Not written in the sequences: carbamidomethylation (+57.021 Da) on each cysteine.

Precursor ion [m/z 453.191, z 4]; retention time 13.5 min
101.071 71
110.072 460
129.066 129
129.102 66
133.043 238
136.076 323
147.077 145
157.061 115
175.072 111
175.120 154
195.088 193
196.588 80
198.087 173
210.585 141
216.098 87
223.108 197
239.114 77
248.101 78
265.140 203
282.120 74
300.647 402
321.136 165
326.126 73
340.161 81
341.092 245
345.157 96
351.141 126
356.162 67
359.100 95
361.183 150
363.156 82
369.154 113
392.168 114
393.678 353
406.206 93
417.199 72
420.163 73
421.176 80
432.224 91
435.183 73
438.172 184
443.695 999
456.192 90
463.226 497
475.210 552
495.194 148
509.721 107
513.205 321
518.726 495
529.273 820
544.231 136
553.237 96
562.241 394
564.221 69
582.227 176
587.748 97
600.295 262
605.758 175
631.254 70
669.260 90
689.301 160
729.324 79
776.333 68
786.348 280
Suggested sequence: HGSSSGSSSSYGQ[Deamidated]HGSGSR (very strong, 99%)
PTMs: deamidation on Q13
Elemental formula: C69H104N26O32
Monoisotopic mass: 1808.7310 Da
Share of listed intensity explained: 54%
Backbone bonds with an ion: 14 of 18
From protein: Hornerin (HRNR, Q86YZ3)
Protein's organism: Homo sapiens
Neutral mass: 1808.735 Da
Order taken from the database: H1-G2, S5-G6, S16-S18
Peak identities:
101.071 71 ?
110.072 460 Imm-H
129.066 129 ?
129.102 66 ?
133.043 238 ?
136.076 323 Imm-Y
147.077 145 SS-CO internal
157.061 115 SS-H2O internal
175.072 111 SS internal
175.120 154 y1
195.088 193 b2
196.588 80 ?
198.087 173 ?
210.585 141 ?
216.098 87 ?
223.108 197 y5-H2O++
239.114 77 ?
248.101 78 b6-H2O++
265.140 203 ?
282.120 74 b3
300.647 402 y6++
321.136 165 ?
326.126 73 ?
340.161 81 ?
341.092 245 ?
345.157 96 ?
351.141 126 b4-H2O
356.162 67 y7-H2O++
359.100 95 ?
361.183 150 ?
363.156 82 ?
369.154 113 b4
392.168 114 ?
393.678 353 y8++
406.206 93 y4
417.199 72 ?
420.163 73 ?
421.176 80 ?
432.224 91 ?
435.183 73 ?
438.172 184 b5-H2O
443.695 999 ?
456.192 90 ?
463.226 497 y5
475.210 552 y9++
495.194 148 b6-H2O
509.721 107 y10-H2O++
513.205 321 b6
518.726 495 y10++
529.273 820 ?
544.231 136 ?
553.237 96 y11-H2O++
562.241 394 y11++
564.221 69 ?
582.227 176 b7-H2O
587.748 97 ?
600.295 262 ?
605.758 175 y12++
631.254 70 ?
669.260 90 b8-H2O
689.301 160 ?
729.324 79 y7
776.333 68 ?
786.348 280 y8
Another precursor seems to contribute: QSCPAGER [z=2] - b2 216.098, y3 361.183, y4 432.224, y5 529.273, y6 689.301, y7 776.333

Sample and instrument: Taxonomy: Homo sapiens. Sample conditions: material: colorectal tissue, microdissected cells (FFPE); clinical group: adenoma. Fragmentation was done with HCD.